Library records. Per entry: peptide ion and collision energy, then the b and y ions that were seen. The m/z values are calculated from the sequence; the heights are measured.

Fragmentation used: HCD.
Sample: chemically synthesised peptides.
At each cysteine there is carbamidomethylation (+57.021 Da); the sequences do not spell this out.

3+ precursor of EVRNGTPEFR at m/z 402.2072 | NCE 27
175.119;120 [y1]
274.645;420 [y4++]
322.187;347 [y2]
329.169;8 [b6++]
451.230;227 [y3]
488.752;52 [y8++]
499.262;19 [b4]
548.283;1000 [y4]
556.284;95 [b5]
649.330;12 [y5]
657.331;96 [b6]

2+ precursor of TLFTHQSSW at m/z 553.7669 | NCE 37
205.097;1000 [y1]
215.139;881 [b2]
292.129;468 [y2]
362.207;64 [b3]
379.161;19 [y3]
463.255;37 [b4]
507.220;116 [y4]
600.314;89 [b5]
644.279;349 [y5]
728.373;108 [b6]
745.326;125 [y6]
815.405;52 [b7]
892.395;226 [y7]
902.437;20 [b8]
1005.479;14 [y8]

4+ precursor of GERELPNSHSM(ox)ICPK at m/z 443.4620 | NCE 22
147.113;7 [y1]
187.071;10 [b2]
236.611;12 [b4++]
244.166;21 [y2]
293.153;156 [b5++]
341.680;44 [b6++]
343.172;16 [b3]
376.177;11 [y6++]
396.183;406 [y10+++]
398.701;5 [b7++]
404.196;10 [y3]
433.878;11 [y11+++]
444.707;19 [y7++]
472.215;141 [b4]
488.223;62 [y8++]
517.280;4 [y4]
528.926;29 [y13+++]
545.244;174 [y9++]
585.299;225 [b5]
593.771;1000 [y10++]
627.780;7 [b11++]
650.313;5 [y11++]
684.322;5 [b12++]
751.348;11 [y6]
883.427;4 [b8]
888.407;5 [y7]
975.439;10 [y8]

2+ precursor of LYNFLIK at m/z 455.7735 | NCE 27
147.113;266 [y1]
260.197;168 [y2]
277.155;225 [b2]
373.281;48 [y3]
391.198;42 [b3]
399.231;61 [y6++]
520.349;122 [y4]
538.266;67 [b4]
634.392;1000 [y5]
797.456;812 [y6]

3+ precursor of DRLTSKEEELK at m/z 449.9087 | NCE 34
147.113;1000 [y1]
243.637;31 [b4++]
260.197;852 [y2]
272.135;256 [b2]
324.166;15 [y5++]
385.219;167 [b3]
388.213;88 [y6++]
389.239;95 [y3]
415.722;264 [b7++]
431.729;50 [y7++]
480.243;163 [b8++]
482.253;29 [y8++]
486.267;287 [b4]
518.282;173 [y4]
538.795;22 [y9++]
544.765;236 [b9++]
573.299;335 [b5]
601.307;79 [b10++]
616.846;10 [y10++]
647.325;305 [y5]
701.394;132 [b6]
775.420;39 [y6]
830.437;37 [b7]
862.452;26 [y7]
959.479;15 [b8]
1088.522;6 [b9]

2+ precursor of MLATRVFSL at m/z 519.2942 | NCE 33
132.102;52 [y1]
219.134;100 [y2]
245.132;149 [b2]
287.163;7 [b5++]
316.169;26 [b3]
336.697;4 [b6++]
366.202;7 [y3]
573.318;43 [b5]
621.372;28 [y5]
672.386;39 [b6]
722.420;151 [y6]
793.457;1000 [y7]
819.455;66 [b7]
906.541;278 [y8]

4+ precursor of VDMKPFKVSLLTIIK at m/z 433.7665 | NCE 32
147.113;1000 [y1]
187.144;428 [y3++]
215.103;258 [b2]
260.197;943 [y2]
373.281;320 [y3]
474.329;938 [y4]
544.997;141 [y14+++]
573.323;115 [b10++]
587.413;147 [y5]
629.910;505 [y11++]
700.497;124 [y6]
787.529;386 [y7]
846.454;121 [b7]
886.597;171 [y8]

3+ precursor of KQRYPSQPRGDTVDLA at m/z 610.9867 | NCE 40
203.139;100 [y2]
257.161;7 [b2]
288.666;4 [b4++]
337.193;5 [b5++]
380.709;13 [b6++]
413.262;59 [b3]
444.738;20 [b7++]
472.246;18 [y9++]
571.315;40 [b9++]
576.325;22 [b4]
599.826;15 [b10++]
657.339;372 [b11++]
690.330;42 [y7]
707.863;128 [b12++]
757.397;74 [b13++]
760.410;12 [b6]
814.911;1000 [b14++]
871.453;17 [b15++]
888.469;48 [b7]
943.484;8 [y9]

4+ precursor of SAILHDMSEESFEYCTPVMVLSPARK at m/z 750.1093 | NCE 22
147.113;15 [y1]
159.076;43 [b2]
272.160;16 [b3]
453.581;21 [y12+++]
471.304;23 [y4]
492.726;48 [b9++]
507.935;120 [y13+++]
522.303;13 [b5]
549.329;79 [y10++]
550.950;44 [y14+++]
557.248;170 [b10++]
558.336;21 [y5]
599.852;194 [y11++]
599.972;167 [y15+++]
600.764;167 [b11++]
628.983;82 [y16+++]
671.420;28 [y6]
671.997;31 [y17+++]
674.298;94 [b12++]
679.868;544 [y12++]
738.819;242 [b13++]
761.399;1000 [y13++]
768.371;56 [b7]
820.351;48 [b14++]
825.921;815 [y14++]
855.403;53 [b8]
899.455;294 [y15++]
942.971;181 [y16++]
947.120;23 [y24+++]
984.445;96 [b9]
1007.492;55 [y17++]
1097.650;21 [y10]
1113.488;136 [b10]
1114.471;64 [b19++]
1200.520;143 [b11]
1347.589;41 [b12]
1476.631;39 [b13]

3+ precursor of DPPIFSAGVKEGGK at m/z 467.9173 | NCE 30
131.081;10 [y3++]
147.113;83 [y1]
204.134;28 [y2]
213.087;307 [b2]
259.650;13 [y5++]
261.156;135 [y3]
309.184;9 [y6++]
310.140;79 [b3]
337.695;21 [y7++]
373.214;63 [y8++]
390.198;100 [y4]
416.730;112 [y9++]
423.224;19 [b4]
490.264;414 [y10++]
518.293;161 [y5]
546.806;219 [y11++]
570.292;8 [b5]
595.332;1000 [y12++]
617.362;45 [y6]
643.859;22 [y13++]
674.383;295 [y7]
745.420;214 [y8]
785.383;7 [b8]
832.452;422 [y9]
979.521;736 [y10]
1092.605;81 [y11]

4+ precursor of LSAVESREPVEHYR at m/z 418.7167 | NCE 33
175.119;156 [y1]
201.123;95 [b2]
235.122;12 [y5+++]
238.124;43 [y3++]
302.646;13 [y4++]
338.182;66 [y2]
371.229;21 [b4]
391.532;34 [y9+++]
400.706;66 [y6++]
434.546;34 [y10+++]
467.569;150 [y11+++]
475.241;158 [y3]
491.248;73 [y12+++]
520.258;46 [y13+++]
543.278;35 [y8++]
586.794;405 [y9++]
587.304;230 [b6]
651.315;1000 [y10++]
700.849;678 [y11++]
703.352;40 [y5]
736.368;129 [y12++]
800.405;56 [y6]
929.448;23 [y7]

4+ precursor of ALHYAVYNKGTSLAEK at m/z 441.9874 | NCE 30
147.113;633 [y1]
174.100;30 [y3++]
185.128;78 [b2]
276.155;103 [y2]
278.648;36 [b5++]
322.187;354 [b3]
347.193;501 [y3]
409.713;43 [b7++]
417.240;78 [y8++]
460.277;86 [y4]
474.261;382 [y9++]
485.251;339 [b4]
527.607;64 [y14+++]
555.793;629 [y10++]
556.288;1000 [b5]
565.302;177 [y15+++]
605.327;125 [y11++]
640.846;54 [y12++]
648.356;112 [y6]
655.356;246 [b6]
705.378;513 [y7]
722.378;88 [y13++]
833.473;128 [y8]
932.462;73 [b8]
947.516;58 [y9]

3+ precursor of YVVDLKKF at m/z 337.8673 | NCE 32
166.086;170 [y1]
263.139;234 [b2]
268.184;385 [y4++]
294.181;1000 [y2]
325.697;162 [y5++]
375.231;131 [y6++]
422.276;692 [y3]
424.766;32 [y7++]
477.234;19 [b4]
535.360;262 [y4]
650.387;506 [y5]
749.456;149 [y6]

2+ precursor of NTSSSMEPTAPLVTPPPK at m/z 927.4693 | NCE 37
147.113;22 [y1]
216.098;377 [b2]
244.166;182 [y2]
303.130;16 [b3]
341.218;519 [y3]
438.271;1000 [y4]
539.319;142 [y5]
638.387;16 [y6]
848.524;142 [y8]
919.561;17 [y9]
1117.662;171 [y11]
1246.704;26 [y12]